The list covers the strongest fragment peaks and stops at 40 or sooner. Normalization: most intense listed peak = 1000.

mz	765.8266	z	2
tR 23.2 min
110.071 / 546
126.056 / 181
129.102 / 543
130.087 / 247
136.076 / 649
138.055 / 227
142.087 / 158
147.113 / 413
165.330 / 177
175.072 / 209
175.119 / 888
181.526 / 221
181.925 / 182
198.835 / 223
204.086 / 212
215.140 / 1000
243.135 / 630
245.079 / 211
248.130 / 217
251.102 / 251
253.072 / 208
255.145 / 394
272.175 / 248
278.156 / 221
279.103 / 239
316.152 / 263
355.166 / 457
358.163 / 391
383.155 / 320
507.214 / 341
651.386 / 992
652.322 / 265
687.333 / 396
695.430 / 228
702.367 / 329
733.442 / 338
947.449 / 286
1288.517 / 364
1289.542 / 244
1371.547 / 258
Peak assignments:
ion	m/z
a2	215.140
imm Y	136.076
b2	243.135
y1-H2O	129.102
y1	147.113
b3	358.163
y10	1288.517
y6-CH4SO	702.367
y5	652.322
y1-NH3	130.087
y2	278.156
Possible peptides:
  IEDYDENM(ox)QVMK, probability 85%
Mods: oxidation on M8; Precursor mass error: +0.6 ppm; Cleavages seen: 5 of 11; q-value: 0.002; Species: Drosophila melanogaster; Neutral mass: 1529.639 Da

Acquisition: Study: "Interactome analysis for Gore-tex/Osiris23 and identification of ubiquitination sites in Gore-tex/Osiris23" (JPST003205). The sample analysed here came from Drosophila melanogaster. The proteins had been digested by trypsin.